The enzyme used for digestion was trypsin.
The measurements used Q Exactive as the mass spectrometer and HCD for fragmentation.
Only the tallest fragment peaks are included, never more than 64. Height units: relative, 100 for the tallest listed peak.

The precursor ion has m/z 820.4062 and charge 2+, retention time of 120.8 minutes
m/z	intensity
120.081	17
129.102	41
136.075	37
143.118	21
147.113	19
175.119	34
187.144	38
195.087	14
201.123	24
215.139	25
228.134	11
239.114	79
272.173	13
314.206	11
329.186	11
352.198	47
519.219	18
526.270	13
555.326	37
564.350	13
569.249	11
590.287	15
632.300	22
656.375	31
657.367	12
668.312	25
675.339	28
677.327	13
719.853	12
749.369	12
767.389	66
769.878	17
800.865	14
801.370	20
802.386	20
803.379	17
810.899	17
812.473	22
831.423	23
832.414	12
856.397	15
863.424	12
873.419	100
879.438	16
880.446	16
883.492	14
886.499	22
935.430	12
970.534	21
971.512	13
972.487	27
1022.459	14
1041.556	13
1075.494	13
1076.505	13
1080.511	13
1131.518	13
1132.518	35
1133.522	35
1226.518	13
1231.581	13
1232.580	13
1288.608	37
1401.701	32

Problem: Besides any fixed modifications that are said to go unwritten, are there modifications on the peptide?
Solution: Yes, the peptide is modified: carbamidomethylation on C5.

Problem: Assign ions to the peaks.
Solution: [(147.113, "y1 +K"), (590.287, "y6"), (873.419, "y8 +PW"), (972.487, "y9 +V"), (1231.581, "y11 +C(cam)V"), (1288.608, "y12 +G"), (1401.701, "y13 +L"), (769.878, "y14++ +H"), (239.114, "b2 +TH"), (352.198, "b3 +L"), (569.249, "b5 +GC(cam)"), (668.312, "b6 +V"), (767.389, "b7 +V"), (129.102, "y1-H2O"), (856.397, "y8-NH3"), (749.369, "b7-H2O"), (1232.580, "y11 13C")]

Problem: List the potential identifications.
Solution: THLGC(cam)VVPWNSGANK, probability 0.99

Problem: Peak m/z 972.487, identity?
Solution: m/z 972.487 is labelled y9, which refers to the last 9 residues (VPWNSGANK), charge 1+.

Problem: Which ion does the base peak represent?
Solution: For m/z 873.419, the assignment is y8: the last 8 residues (PWNSGANK), charge 1+.

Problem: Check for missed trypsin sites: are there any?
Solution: It has none.